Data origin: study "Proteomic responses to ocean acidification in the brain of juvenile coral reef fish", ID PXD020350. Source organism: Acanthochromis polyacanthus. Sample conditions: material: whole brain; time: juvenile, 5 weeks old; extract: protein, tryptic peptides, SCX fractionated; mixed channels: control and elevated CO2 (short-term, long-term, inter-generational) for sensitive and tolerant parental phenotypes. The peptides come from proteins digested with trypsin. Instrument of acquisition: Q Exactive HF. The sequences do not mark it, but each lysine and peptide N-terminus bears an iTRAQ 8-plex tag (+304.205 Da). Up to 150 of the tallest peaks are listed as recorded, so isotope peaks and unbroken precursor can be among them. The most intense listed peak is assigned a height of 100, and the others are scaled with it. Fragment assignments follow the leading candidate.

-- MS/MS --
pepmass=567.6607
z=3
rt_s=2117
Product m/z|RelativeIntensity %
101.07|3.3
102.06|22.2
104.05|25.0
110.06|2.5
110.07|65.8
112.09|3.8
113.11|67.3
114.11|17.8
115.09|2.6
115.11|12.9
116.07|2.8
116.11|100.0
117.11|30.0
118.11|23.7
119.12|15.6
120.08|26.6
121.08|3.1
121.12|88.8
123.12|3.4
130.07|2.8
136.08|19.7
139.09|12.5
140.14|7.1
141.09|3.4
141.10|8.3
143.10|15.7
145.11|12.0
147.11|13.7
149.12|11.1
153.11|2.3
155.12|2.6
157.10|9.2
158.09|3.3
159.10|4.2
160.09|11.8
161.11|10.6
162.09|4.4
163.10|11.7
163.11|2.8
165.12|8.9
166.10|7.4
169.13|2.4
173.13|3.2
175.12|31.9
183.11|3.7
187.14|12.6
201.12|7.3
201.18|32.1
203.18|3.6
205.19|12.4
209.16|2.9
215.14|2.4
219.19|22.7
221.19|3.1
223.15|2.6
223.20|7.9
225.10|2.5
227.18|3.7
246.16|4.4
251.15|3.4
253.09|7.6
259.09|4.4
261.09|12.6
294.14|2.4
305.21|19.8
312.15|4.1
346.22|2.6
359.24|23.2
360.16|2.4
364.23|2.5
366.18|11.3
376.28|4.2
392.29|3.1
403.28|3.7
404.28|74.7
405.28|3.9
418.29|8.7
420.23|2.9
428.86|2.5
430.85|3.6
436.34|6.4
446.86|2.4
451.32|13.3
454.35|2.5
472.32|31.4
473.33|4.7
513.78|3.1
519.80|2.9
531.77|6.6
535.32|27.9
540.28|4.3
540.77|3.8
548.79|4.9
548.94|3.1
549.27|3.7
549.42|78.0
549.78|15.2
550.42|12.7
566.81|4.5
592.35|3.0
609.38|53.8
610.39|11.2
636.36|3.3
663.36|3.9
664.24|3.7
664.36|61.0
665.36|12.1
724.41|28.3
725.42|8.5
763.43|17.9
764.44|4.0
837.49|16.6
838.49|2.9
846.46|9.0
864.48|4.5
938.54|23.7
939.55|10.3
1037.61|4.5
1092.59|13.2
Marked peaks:
y_1 +R 175.12
y_2 +A 246.16
y_3 +L 359.24
y_4 +L 472.32
y_5 +H 609.38
y_6 +D 724.41
y_7 +L 837.49
y_8 +T 938.54
y_9 +V 1037.61
b_1 +V 404.28
b_2 +M 535.32
b_3 +E 664.36
b_4 +V 763.43
b_5 +T 864.48
b_7 +LD 1092.59
y_1-NH3 158.09
y_5-NH3 592.35
b_5-H2O 846.46
a_1 376.28
a_3 636.36
int. VT-CO 173.13
int. VT-H2O 183.11
int. TL-CO 187.14
int. VT 201.12
int. TL 215.14
int. HL-CO 223.15
int. DH-CO 225.10
int. LL 227.18
int. HL 251.15
int. DH 253.09
int. ME 261.09
int. HLL 364.23
int. LDH 366.18
immonium E 102.06
immonium M 104.05
immonium H 110.07
immonium R-NH3 112.09
cleaved tag 305.21
tag reporter 113.11
tag reporter 114.11
tag reporter 115.11
tag reporter 116.11
tag reporter 117.11
tag reporter 118.11
tag reporter 119.12
tag reporter 121.12
b_1 iso1 405.28
y_4 iso1 473.33
y_5 iso1 610.39
b_3 iso1 665.36
y_6 iso1 725.42
b_4 iso1 764.44
y_7 iso1 838.49
y_8 iso1 939.55
Candidates:
1. VMEVTLDHLLAR (99%)
Molecular formula: C68[13C]7H129N20[15N]O21S
Calculated monoisotopic mass: 1699.9598 Da
Explained intensity: 67%
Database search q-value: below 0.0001
Source protein: Arginase (A0A3Q1G9N1)
Taxon: Acanthochromis polyacanthus